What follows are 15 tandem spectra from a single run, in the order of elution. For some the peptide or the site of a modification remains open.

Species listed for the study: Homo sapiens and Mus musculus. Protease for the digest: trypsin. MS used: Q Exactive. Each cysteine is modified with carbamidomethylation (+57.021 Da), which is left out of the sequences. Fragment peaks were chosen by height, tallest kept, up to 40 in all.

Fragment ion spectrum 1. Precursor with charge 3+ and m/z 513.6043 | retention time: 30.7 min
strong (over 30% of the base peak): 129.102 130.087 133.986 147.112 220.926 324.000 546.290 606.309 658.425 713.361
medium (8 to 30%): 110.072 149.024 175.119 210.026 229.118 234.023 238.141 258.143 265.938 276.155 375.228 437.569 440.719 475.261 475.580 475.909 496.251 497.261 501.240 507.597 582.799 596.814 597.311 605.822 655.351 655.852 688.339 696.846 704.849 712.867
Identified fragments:
147.112 → y1
276.155 → y2
475.261 → y5
546.290 → y6
606.309 → y11++
655.852 → y12++
437.569 → y12+++
713.361 → y13++
475.909 → y13+++
229.118 → b2
375.228 → b6++
497.261 → b8++
596.814 → b11++
696.846 → b13++
129.102 → y1-H2O
130.087 → y1-NH3
258.143 → y2-H2O
597.311 → y11-H2O++
704.849 → y13-NH3++
688.339 → b13-NH3++
507.597 → p-H2O+++
110.072 → imm. H
Candidate peptides:
1) IDVHRKEN[+0.9840]AGAAEK - very likely
Mods: deamidation on N8

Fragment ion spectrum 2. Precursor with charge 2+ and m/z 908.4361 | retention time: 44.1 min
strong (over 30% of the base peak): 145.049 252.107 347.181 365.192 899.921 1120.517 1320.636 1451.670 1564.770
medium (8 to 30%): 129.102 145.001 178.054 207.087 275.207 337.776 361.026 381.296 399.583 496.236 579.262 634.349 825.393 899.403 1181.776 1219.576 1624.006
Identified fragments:
275.207 → y2
634.349 → y6
1120.517 → y10
1219.576 → y11
1320.636 → y12
1451.670 → y13
1564.770 → y14
252.107 → b2
365.192 → b3
496.236 → b4
825.393 → b7
129.102 → y1-H2O
347.181 → b3-H2O
579.262 → b5-H2O
899.921 → p-NH3++
Candidate peptides:
1) HNLMTVEQNN[+0.9840]GSSQKK - very likely
Mods: deamidation on N10

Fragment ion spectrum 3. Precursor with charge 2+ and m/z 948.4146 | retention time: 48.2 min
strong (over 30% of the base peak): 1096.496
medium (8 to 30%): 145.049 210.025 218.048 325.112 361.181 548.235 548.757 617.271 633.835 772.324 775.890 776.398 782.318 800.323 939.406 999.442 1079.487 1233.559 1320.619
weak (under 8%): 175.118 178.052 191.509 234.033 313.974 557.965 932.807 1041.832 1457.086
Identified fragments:
175.118 → y1
361.181 → y3
999.442 → y10
1096.496 → y11
548.757 → y11++
1233.559 → y12
800.323 → b7
1079.487 → y11-NH3
782.318 → b7-H2O
772.324 → a7
939.406 → p-H2O++
Candidate peptides:
1) VSEMESHPPSQGPGDGER - very likely
Mods: none | Protein's organism: Homo sapiens

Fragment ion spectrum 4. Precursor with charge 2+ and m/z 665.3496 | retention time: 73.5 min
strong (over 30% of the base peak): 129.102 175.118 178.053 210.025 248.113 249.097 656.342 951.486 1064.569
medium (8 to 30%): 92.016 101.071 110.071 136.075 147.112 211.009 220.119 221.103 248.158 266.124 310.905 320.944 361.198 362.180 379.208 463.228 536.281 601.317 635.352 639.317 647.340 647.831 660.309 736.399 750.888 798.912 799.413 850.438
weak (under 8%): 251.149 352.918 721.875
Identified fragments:
175.118 → y1
536.281 → y4
635.352 → y5
736.399 → y6
850.438 → y7
951.486 → y8
1064.569 → y9
601.317 → y10++
266.124 → b2
379.208 → b3
248.113 → b2-H2O
249.097 → b2-NH3
361.198 → b3-H2O
362.180 → b3-NH3
463.228 → b4-NH3
101.071 → a1
656.342 → p-H2O++
251.149 → HL internal
110.071 → imm. H
Candidate peptides:
1) QHLTNTVFVDR - near certain
Mods: none

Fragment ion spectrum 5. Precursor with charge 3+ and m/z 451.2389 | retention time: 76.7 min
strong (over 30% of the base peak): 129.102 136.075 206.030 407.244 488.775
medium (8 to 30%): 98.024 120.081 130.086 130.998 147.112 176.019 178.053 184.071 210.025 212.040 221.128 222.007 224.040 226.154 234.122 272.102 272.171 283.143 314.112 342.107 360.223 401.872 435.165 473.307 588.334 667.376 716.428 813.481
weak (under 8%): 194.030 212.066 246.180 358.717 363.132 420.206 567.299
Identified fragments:
147.112 → y1
246.180 → y2
360.223 → y3
473.307 → y4
588.334 → y5
716.428 → y6
358.717 → y6++
813.481 → y7
407.244 → y7++
488.775 → y8++
129.102 → y1-H2O
130.086 → y1-NH3
212.066 → b2-NH3
226.154 → PK internal
667.376 → PKDINV internal
120.081 → imm. F
136.075 → imm. Y
Candidate peptides:
1) NNFYPKDINVK - near certain
Mods: none

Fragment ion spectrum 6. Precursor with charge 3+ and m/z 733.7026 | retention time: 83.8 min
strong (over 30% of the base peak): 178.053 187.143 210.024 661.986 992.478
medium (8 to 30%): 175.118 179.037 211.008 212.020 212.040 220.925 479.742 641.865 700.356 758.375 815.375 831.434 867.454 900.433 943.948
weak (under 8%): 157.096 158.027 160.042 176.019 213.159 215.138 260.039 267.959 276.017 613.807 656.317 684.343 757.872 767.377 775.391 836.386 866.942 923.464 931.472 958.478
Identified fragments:
175.118 → y1
700.356 → y12++
757.872 → y13++
815.375 → y14++
900.433 → y16++
943.948 → y17++
992.478 → y18++
661.986 → y18+++
215.138 → b2
684.343 → b7
187.143 → a2
758.375 → y13++ 13C
Candidate peptides:
1) TLPSGLDDYPRASHPSVTER as its M+1 isotope - very likely
Mods: none | Protein's organism: Homo sapiens

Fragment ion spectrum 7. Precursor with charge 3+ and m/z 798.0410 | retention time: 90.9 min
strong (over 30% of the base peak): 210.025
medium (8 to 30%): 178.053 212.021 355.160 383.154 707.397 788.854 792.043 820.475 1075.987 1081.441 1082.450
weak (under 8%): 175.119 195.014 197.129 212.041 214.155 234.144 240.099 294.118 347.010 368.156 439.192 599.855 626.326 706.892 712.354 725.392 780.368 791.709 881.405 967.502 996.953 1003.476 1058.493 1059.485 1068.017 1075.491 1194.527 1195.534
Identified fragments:
175.119 → y1
967.502 → y8
881.405 → y15++
1075.491 → y19++
214.155 → a2
791.709 → p-H2O+++
792.043 → p-NH3+++
1075.987 → y19++ 13C
Candidate peptides:
1) QLGTTECSTTCGKGSQYPIFR as its M+1 isotope - toss-up

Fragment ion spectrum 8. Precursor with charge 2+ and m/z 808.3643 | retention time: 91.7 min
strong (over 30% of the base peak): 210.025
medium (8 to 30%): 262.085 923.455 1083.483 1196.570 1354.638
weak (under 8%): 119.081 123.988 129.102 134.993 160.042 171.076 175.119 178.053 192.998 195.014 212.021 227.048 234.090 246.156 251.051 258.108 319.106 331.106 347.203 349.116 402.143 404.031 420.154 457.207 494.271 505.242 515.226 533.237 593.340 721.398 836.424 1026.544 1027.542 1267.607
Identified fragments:
175.119 → y1
836.424 → y7
923.455 → y8
1083.483 → y9
1196.570 → y10
1267.607 → y11
1354.638 → y12
262.085 → b2
349.116 → b3
420.154 → b4
533.237 → b5
331.106 → b3-H2O
402.143 → b4-H2O
515.226 → b5-H2O
234.090 → a2
505.242 → a5
319.106 → CSA internal
Candidate peptides:
1) TCSALCSGQVFTQ[+0.9840]R - toss-up
2) TCSALCSGQ[+0.9840]VFTQR - toss-up
The doubt is over which residue is modified.
Protein's organism: Homo sapiens

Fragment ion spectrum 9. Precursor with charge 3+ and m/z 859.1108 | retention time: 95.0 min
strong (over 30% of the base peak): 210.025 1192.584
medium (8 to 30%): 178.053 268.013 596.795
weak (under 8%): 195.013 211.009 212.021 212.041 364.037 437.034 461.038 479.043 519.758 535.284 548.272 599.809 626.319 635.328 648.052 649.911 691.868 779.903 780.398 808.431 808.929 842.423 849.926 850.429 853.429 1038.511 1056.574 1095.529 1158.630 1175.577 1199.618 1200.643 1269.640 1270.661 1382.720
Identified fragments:
626.319 → y4
1038.511 → y8
519.758 → y8++
1095.529 → y9
548.272 → y9++
1192.584 → y10
596.795 → y10++
842.423 → b8
535.284 → b10++
599.809 → b11++
1269.640 → b12
635.328 → b12++
1382.720 → b13
691.868 → b13++
808.431 → b16-H2O++
808.929 → b16-NH3++
Candidate peptides:
1) GKEKAEAQQVEALPGPSLDQWHR as its M+1 isotope - very likely
Mods: none | Protein's organism: Homo sapiens

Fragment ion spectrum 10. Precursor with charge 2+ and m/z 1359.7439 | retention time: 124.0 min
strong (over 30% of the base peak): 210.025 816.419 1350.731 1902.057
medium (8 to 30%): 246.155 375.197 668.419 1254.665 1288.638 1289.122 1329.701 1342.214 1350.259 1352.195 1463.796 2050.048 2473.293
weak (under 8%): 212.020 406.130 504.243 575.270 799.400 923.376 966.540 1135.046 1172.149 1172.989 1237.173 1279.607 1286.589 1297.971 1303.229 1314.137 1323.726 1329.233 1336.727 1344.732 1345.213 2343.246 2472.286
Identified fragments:
246.155 → y2
375.197 → y3
504.243 → y4
575.270 → y5
816.419 → y7
1254.665 → y11
2050.048 → y19
668.419 → b6
966.540 → b9
1463.796 → b14
1902.057 → b18
2343.246 → b22
1172.149 → b22++
2472.286 → b23
799.400 → y7-NH3
2473.293 → y23-NH3
1237.173 → y23-NH3++
1350.259 → p-H2O++
1350.731 → p-NH3++
Candidate peptides:
1) NIKVGRPSNIGQAQPIIDQLAEEAR as its M+1 isotope - very likely
Mods: none

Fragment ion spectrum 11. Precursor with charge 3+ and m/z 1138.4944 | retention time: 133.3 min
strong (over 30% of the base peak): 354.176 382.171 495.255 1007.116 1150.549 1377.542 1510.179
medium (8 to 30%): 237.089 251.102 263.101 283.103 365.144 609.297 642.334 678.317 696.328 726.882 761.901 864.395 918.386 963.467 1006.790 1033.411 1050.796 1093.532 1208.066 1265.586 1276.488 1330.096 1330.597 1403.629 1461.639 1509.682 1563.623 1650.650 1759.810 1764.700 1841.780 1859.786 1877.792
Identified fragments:
642.334 → y11++
761.901 → y14++
263.101 → b2
Candidate peptides:
1) FDMPDFEDDGGPYGESEAPAPPGPGTRWPYR as its M+3 isotope - toss-up

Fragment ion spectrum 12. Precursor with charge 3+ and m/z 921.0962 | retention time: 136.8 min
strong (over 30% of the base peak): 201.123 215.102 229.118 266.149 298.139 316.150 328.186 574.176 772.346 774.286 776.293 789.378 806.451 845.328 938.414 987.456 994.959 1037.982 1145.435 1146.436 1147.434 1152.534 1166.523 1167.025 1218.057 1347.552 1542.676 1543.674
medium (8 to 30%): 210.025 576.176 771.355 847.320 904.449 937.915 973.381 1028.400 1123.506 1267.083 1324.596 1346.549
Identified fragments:
937.915 → y16++
1166.523 → y20++
229.118 → b2
316.150 → b3
298.139 → b3-H2O
201.123 → a2
938.414 → y16++ 13C
1167.025 → y20++ 13C
Candidate peptides:
1) IDSLSEQISFLEEQLGSCSCKKDS as its M+1 isotope - toss-up

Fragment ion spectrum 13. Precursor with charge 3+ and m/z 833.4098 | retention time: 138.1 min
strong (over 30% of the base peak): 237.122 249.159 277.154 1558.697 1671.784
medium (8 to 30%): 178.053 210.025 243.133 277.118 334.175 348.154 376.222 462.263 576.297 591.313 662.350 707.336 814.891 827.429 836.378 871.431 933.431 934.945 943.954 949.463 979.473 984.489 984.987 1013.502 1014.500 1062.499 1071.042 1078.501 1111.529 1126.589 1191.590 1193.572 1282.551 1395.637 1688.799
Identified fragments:
237.122 → y2
827.429 → y7
933.431 → y16++
1111.529 → y20++
277.154 → b2
376.222 → b3
1013.502 → b9
1126.589 → b10
1558.697 → b14
1671.784 → b15
943.954 → b17++
348.154 → y3-H2O
934.945 → b17-H2O++
984.489 → b18-H2O++
984.987 → b18-NH3++
249.159 → a2
277.118 → FE internal
334.175 → YVA internal
Candidate peptides:
1) IYVASVHQDLSDDDIKSVFEAF - very likely
Mods: none

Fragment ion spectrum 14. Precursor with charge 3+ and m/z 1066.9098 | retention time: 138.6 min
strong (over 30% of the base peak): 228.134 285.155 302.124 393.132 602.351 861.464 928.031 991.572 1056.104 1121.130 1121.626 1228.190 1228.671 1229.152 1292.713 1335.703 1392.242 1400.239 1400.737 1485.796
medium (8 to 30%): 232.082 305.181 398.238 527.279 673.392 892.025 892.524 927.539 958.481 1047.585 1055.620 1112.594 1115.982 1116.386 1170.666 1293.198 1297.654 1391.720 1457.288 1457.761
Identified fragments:
305.181 → y3
602.351 → y6
673.392 → y7
892.025 → y18++
927.539 → y19++
991.572 → y20++
1055.620 → y21++
1121.130 → y22++
1170.666 → y23++
1228.190 → y24++
1335.703 → y26++
1400.239 → y27++
228.134 → b2
285.155 → b3
398.238 → b4
527.279 → b5
1112.594 → y22-NH3++
1391.720 → y27-NH3++
892.524 → y18++ 13C
1121.626 → y22++ 13C
1400.737 → y27++ 13C
Candidate peptides:
1) NLGIESQDVMQQATNAILRGGTILAPTVSAK as its M+2 isotope - very likely
Mods: none | Protein's organism: Homo sapiens

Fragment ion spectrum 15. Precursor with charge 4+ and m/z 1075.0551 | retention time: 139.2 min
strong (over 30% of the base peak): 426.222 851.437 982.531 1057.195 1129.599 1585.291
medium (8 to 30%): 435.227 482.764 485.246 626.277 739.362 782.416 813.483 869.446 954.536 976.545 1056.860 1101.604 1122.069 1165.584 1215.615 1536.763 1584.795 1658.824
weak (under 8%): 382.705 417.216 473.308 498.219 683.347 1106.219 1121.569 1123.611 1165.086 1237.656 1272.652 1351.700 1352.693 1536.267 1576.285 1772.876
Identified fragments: no ion series assigned
Candidate peptides: unidentified